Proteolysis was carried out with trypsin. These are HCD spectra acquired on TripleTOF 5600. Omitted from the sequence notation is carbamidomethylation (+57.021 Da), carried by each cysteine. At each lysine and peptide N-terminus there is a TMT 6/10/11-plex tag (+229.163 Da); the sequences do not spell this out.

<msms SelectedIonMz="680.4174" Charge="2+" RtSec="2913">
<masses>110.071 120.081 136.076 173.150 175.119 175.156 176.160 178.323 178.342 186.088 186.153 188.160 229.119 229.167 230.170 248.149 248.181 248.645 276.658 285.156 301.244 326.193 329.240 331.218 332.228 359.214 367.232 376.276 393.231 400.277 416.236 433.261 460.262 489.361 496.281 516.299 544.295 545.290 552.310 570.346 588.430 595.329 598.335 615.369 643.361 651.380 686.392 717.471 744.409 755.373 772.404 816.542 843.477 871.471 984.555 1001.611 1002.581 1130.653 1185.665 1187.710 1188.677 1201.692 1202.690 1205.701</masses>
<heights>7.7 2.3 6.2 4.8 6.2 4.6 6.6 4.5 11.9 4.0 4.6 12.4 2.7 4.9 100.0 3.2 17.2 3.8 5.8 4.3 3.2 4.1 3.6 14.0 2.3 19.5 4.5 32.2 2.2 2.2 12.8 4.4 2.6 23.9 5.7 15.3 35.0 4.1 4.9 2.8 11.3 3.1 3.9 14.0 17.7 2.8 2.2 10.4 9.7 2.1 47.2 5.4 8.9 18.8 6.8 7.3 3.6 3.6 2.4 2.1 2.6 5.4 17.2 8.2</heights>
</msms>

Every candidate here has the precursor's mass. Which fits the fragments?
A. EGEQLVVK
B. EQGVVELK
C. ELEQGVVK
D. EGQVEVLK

D, which is EGQVEVLK.

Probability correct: 0.99
Assignments:
- 230.170: tag ion
- 772.404: b5
- 544.295: b3
- 376.276: y1
- 489.361: y2
- 359.214: b1
- 871.471: b6
- 643.361: b4
- 516.299: a3
- 331.218: a1
- 615.369: a4
- 416.236: b2
- 588.430: y3
- 717.471: y4
- 744.409: a5
- 843.477: a6
- 1001.611: y7
- 984.555: b7
- 816.542: y5
- 285.156: int(GQV)
- 186.088: int(GQ)
- 229.119: int(VE)
- 755.373: b5-NH3